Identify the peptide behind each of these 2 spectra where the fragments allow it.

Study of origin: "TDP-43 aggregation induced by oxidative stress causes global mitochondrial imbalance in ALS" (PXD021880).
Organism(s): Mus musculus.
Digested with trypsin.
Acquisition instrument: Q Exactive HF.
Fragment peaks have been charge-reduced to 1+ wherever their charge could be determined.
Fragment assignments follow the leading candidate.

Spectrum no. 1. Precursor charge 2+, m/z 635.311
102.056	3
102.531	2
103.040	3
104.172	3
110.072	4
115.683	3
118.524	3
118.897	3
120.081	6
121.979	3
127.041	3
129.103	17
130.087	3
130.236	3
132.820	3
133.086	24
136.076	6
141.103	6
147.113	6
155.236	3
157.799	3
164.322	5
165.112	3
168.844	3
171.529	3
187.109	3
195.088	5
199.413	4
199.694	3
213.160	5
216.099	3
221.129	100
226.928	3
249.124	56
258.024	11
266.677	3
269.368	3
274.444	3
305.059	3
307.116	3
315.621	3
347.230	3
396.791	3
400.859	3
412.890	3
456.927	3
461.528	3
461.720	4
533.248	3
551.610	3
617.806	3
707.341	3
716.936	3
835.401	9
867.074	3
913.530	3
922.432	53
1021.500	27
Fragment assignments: -
Proposed peptide: unassigned

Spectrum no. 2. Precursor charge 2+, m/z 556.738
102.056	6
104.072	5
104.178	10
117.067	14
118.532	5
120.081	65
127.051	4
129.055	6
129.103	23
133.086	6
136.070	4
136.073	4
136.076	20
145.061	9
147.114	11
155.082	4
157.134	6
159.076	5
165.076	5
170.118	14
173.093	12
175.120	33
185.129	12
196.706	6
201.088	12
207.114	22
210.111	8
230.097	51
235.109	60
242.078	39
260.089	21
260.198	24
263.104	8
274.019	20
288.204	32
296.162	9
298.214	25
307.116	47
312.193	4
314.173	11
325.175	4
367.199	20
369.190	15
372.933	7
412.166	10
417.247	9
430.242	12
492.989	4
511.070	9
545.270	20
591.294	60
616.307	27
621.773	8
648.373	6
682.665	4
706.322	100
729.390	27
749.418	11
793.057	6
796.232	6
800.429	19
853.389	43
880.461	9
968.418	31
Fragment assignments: 175.120 [y1 +R]; 288.204 [y2 +L]; 417.247 [y3 +E]; 591.294 [y4 +C[Propionamide]]; 706.322 [y5 +D]; 853.389 [y6 +F]; 968.418 [y7 +D]; 145.061 [b2 +GS]; 260.089 [b3 +D]; 127.051 [b2-H2O]; 242.078 [b3-H2O]; 117.067 [a2]; 235.109 [int DF-CO]; 263.104 [int DF]; 102.056 [imm(E)]; 120.081 [imm(F)]
Proposed peptide: GSDFDC[Propionamide]ELR
Confidence: probable, 90%